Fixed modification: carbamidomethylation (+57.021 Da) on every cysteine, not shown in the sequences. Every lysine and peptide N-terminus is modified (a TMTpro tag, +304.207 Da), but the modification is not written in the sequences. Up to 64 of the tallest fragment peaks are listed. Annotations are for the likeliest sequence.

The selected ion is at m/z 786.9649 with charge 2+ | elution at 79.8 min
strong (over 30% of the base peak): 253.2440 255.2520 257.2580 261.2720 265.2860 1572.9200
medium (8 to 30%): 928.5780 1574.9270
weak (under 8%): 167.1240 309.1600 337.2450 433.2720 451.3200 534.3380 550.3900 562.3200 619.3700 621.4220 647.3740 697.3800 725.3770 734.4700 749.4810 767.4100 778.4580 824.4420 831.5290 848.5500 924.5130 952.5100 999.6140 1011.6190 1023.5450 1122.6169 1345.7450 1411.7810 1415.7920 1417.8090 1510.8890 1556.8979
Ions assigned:
mz,ion
451.3200,y1 +K
550.3900,y2 +V
621.4220,y3 +A
749.4810,y4 +Q
848.5500,y5 +V
1011.6190,y6 +Y
433.2720,b1 +Q
562.3200,b2 +E
725.3770,b3 +Y
824.4420,b4 +V
952.5100,b5 +Q
1023.5450,b6 +A
1122.6169,b7 +V
831.5290,y5-NH3
697.3800,a3
924.5130,a5
778.4580,precursor-NH3++
1572.9200,precursor
Top candidate: QEYVQAVK
How sure: 90%
Molecular formula: C59[13C]14H119N13[15N]4O20 | Neutral mass: 1571.915 Da | Residues whose order the peaks leave open: none

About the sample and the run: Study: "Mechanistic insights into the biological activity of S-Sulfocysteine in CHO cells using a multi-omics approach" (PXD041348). The biological material was derived from Cricetulus griseus. Experimental condition: run type: fraction series; strain: CHO-K1 GS; material: cells; extract: tryptic peptides, high pH reversed-phase fraction; fraction: fraction 3. The proteins had been digested by trypsin. MS/MS acquired on timsTOF Pro.